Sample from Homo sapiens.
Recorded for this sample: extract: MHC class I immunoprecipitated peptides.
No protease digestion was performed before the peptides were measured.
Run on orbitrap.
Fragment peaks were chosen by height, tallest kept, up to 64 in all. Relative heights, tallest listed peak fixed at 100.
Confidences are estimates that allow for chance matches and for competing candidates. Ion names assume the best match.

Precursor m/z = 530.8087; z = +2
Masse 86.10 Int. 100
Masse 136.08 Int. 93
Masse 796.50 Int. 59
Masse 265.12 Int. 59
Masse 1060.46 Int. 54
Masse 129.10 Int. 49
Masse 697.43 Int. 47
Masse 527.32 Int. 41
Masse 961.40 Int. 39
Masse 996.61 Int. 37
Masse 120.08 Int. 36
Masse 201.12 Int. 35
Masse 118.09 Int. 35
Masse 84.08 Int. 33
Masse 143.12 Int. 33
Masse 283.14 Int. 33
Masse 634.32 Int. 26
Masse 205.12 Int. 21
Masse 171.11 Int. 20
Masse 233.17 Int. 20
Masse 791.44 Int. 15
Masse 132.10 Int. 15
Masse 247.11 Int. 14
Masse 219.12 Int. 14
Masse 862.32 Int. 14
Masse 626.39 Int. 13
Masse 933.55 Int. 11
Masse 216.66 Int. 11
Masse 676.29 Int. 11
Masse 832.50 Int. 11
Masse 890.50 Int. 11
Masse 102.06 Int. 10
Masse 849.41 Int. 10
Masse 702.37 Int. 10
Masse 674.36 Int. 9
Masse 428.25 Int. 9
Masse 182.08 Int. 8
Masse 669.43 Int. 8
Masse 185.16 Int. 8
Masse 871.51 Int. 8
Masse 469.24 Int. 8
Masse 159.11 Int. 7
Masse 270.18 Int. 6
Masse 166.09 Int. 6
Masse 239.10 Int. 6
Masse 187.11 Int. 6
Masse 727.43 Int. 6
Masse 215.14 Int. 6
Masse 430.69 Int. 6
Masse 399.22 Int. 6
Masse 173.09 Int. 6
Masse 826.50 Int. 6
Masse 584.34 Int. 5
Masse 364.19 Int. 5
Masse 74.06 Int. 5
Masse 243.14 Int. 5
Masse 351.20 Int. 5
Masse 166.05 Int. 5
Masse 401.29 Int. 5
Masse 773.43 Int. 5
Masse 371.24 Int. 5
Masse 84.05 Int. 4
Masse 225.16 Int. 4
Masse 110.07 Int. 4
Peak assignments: 118.09: y1; 265.12: y2; 364.19: y3; 791.44: y7; 890.50: y8; 171.11: b2; 270.18: b3; 527.32: b5; 584.34: b6; 697.43: b7; 796.50: b8; 201.12: y2-CH4SO; 247.11: y2-H2O; 727.43: y7-CH4SO; 773.43: y7-H2O; 826.50: y8-CH4SO; 143.12: a2; 399.22: int EGLV; 428.25: int KEGL; 84.05: imm E-H2O; 84.08: imm K-NH3; 86.10: imm L/I; 102.06: imm E
Ranking:
  GLVKEGLVM[+15.9949]V (99%)
Modified residues: oxidation on M9
Theoretical neutral mass: 1059.5998 Da
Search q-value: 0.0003
Source protein: Staphylococcal nuclease domain-containing protein 1 (SND1, Q7KZF4)
Species: Homo sapiens
Stretches of unproven order: G1-L2, K4-E5